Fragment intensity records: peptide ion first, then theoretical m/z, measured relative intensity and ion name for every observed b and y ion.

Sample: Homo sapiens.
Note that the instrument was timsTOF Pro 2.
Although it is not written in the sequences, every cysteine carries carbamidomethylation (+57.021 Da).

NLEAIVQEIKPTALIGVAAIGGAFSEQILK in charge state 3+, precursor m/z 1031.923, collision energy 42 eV
[
260.197 ... 606 y2;
357.177 ... 606 b3;
501.340 ... 460 y4;
541.298 ... 586 b5;
618.353 ... 973 b11^2;
630.382 ... 353 y5;
640.366 ... 393 b6;
652.864 ... 960 y13^2;
704.396 ... 440 b13^2;
717.414 ... 593 y6;
760.938 ... 460 b14^2;
787.451 ... 760 y16^2;
817.480 ... 467 b15^2;
845.991 ... 547 b16^2;
864.483 ... 433 y7;
895.525 ... 533 b17^2;
897.468 ... 293 b8;
931.043 ... 693 b18^2;
935.520 ... 353 y8;
966.562 ... 600 b19^2;
978.562 ... 660 y20^2;
992.541 ... 586 y9;
1010.552 ... 867 b9;
1023.104 ... 620 b20^2;
1049.563 ... 1000 y10;
1051.615 ... 373 b21^2;
1080.125 ... 267 b22^2;
1138.647 ... 307 b10;
1162.647 ... 493 y11;
1163.673 ... 367 y23^2;
1233.684 ... 540 y12;
1277.236 ... 327 y25^2;
1304.721 ... 393 y13;
1361.245 ... 60 b27^2
]

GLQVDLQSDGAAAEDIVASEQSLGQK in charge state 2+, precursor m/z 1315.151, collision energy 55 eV
[
332.193 ... 955 y3;
513.267 ... 806 b5;
876.442 ... 448 y8;
947.479 ... 1000 y9;
956.468 ... 134 b9;
1046.548 ... 388 y10;
1155.564 ... 687 b12;
1274.659 ... 134 y12;
1545.776 ... 134 y15
]

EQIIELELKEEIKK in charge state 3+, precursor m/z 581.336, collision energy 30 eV
[
258.108 ... 375 b2;
388.292 ... 451 y3;
444.282 ... 337 y7^2;
517.334 ... 182 y4;
565.345 ... 330 y9^2;
629.866 ... 1000 y10^2;
646.377 ... 326 y5;
686.408 ... 686 y11^2;
734.401 ... 470 b12^2;
742.950 ... 788 y12^2;
855.446 ... 458 b7;
887.556 ... 235 y7;
1016.599 ... 326 y8
]

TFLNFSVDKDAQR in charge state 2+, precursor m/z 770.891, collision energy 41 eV
[
303.178 ... 609 y2;
362.207 ... 740 b3;
374.215 ... 466 y3;
476.250 ... 514 b4;
489.242 ... 582 y4;
617.337 ... 384 y5;
732.363 ... 1000 y6;
831.432 ... 322 y7;
918.464 ... 541 y8;
924.446 ... 329 b8;
1065.532 ... 294 y9;
1167.568 ... 62 b10;
1179.575 ... 404 y10;
1292.659 ... 62 y11;
1366.664 ... 219 b12
]